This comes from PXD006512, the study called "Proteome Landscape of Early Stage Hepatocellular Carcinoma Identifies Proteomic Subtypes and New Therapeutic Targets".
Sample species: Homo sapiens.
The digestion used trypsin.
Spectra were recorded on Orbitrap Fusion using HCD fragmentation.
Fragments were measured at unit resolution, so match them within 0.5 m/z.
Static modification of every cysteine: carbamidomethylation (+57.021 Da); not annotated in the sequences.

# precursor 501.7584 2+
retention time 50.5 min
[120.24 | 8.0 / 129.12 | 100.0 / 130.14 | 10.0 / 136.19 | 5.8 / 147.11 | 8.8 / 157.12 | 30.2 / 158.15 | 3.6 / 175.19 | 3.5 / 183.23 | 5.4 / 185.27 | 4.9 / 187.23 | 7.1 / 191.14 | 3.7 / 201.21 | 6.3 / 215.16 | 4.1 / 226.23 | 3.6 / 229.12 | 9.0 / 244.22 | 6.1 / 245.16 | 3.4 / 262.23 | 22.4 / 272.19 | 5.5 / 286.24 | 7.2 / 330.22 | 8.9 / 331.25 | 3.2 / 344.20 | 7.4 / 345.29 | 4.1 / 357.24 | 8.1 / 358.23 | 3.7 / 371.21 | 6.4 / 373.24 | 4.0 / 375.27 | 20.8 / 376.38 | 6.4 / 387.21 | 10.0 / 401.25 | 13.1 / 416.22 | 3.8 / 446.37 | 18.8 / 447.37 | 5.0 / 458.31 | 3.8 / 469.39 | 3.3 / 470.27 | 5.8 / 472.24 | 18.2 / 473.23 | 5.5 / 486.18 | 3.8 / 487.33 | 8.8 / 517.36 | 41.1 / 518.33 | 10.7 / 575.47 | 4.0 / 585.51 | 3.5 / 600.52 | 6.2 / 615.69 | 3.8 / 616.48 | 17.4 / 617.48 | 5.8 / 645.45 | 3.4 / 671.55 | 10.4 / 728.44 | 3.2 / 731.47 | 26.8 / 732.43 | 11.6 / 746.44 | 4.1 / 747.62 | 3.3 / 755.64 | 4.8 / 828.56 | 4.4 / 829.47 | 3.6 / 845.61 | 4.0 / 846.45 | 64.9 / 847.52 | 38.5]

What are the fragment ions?
y1 +K at 147.11, y3 +VE at 375.27, y4 +A at 446.37, y5 +A at 517.36, y6 +Q at 645.45, b4 at 486.18, y1-H2O at 129.12, y3-H2O at 357.24, a3 at 330.22, y3 isotope at 376.38, y4 isotope at 447.37, y5 isotope at 518.33

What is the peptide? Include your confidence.
- EDLQAAVEK (confidence 85%)

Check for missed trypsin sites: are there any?
Count: 0.

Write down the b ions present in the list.
b4.

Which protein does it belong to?
Isoform 2 of Janus kinase and microtubule-interacting protein 1 (JAKMIP1, Q96N16-2), residues 756 to 764; the same sequence is also encoded elsewhere (other genes: 1).

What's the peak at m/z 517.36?
Ion: y5. m/z: 517.36. Corresponds to the last 5 residues (AAVEK), charge 1+.